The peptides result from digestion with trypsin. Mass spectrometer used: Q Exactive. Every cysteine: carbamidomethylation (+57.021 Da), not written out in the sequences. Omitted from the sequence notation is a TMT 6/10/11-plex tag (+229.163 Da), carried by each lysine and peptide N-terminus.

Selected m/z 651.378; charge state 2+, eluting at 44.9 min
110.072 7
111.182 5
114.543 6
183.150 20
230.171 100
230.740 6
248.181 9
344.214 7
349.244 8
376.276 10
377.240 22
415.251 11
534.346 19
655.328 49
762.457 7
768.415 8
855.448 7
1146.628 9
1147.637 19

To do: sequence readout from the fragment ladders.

The precursor has m/z 651.378 and charge 2+, which gives a neutral mass of 1300.741 Da.

y fragments, read from the C-terminus, starting with one water and one proton (19.018):
y1 376.276: +357.258 = K(+229.16)
y3 534.346: +158.070 = a gap that could be A + S, or G + T
y5 762.457: +228.111 = a gap that could be D + L/I, or E + V, or M + P
Remainder from the last y ion to MH+: 539.29 = a gap that could be F + Y, after taking off the terminal +229.16

b series, reading in from the N-terminus, initial value a proton (1.007):
b1 377.240: +376.233 = F with the terminal +229.16
b3 655.328: +278.088 = a gap that could be D + Y, or M + M(+15.99)
b4 768.415: +113.087 = L/I
b5 855.448: +87.033 = S
MH+ - H2O - last b ion: 428.29 = a gap that could be A + K(+229.16)

Across the two ladders, b 377.240 to the complement of y 762.457: 163.06 = Y
Across the two ladders, b 655.328 to the complement of y 762.457: 115.03 = D
Across the two ladders, b 855.448 to the complement of y 376.276: 71.03 = A

FYDLSAK matches; calculated mass 1300.743 Da. Telling L from I takes more than these masses.

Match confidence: confident
Peaks accounted for:
- cleaved tag, 230.17
- b3, 655.33
- b1, 377.24
- y3, 534.35
- y1, 376.28
- b4, 768.42
- a1, 349.24
- y5, 762.46
- b5, 855.45